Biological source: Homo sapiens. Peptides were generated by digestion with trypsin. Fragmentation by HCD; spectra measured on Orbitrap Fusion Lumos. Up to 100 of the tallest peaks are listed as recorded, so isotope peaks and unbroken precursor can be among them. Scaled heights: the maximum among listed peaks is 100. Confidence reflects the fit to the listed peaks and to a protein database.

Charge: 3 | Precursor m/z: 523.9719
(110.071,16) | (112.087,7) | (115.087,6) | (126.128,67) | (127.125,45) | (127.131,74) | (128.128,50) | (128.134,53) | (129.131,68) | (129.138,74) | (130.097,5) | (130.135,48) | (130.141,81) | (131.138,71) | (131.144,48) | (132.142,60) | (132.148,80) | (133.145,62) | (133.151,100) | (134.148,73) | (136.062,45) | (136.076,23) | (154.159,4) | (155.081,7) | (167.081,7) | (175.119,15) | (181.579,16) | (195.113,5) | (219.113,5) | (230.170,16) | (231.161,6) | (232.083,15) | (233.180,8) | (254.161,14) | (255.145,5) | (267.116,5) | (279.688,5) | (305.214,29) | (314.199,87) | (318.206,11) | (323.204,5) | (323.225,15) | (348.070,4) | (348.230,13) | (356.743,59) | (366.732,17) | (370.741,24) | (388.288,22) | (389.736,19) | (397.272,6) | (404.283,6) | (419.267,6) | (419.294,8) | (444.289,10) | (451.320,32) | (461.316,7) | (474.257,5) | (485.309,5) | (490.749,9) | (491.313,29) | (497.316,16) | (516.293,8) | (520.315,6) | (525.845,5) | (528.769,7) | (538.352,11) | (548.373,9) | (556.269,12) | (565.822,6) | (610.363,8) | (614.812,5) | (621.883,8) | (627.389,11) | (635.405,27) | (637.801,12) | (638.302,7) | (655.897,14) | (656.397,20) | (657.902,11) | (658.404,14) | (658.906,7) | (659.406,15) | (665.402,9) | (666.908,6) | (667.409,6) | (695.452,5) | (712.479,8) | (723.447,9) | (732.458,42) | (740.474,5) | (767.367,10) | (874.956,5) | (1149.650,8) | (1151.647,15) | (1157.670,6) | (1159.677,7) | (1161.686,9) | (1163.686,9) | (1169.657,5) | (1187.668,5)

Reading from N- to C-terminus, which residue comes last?
K = lysine.

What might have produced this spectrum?
1) (+304.21)-RPS(+79.97)LPPSK(+304.21) 99%

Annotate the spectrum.
imm. R-NH3 112.087, tag reporter 126.128, tag reporter 127.125, tag reporter 127.131, tag reporter 128.128, tag reporter 128.134, tag reporter 129.131, tag reporter 129.138, tag reporter 130.135, tag reporter 130.141, tag reporter 131.138, tag reporter 131.144, tag reporter 132.142, tag reporter 132.148, tag reporter 133.145, tag reporter 133.151, tag reporter 134.148, b1++ 231.161, b2++ 279.688, tag ion 305.214, b3-H3PO4++ 314.199, y3++ 318.206, y4++ 366.732, b4-H3PO4++ 370.741, b5-H3PO4++ 419.267, y1 451.320, b1 461.316, precursor-H3PO4+++ 491.313, y2 538.352, b3-H3PO4 627.389, y3 635.405, y4 732.458, b4-H3PO4 740.474

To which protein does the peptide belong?
Zinc finger CCCH domain-containing protein 14 (ZC3H14, Q6PJT7), residues 341 to 348.

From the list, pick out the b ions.
b1 and b2.

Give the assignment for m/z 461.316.
At m/z 461.316: b1, corresponding to the first residue (R), charge 1+.

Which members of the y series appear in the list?
y1, y2, y3 and y4.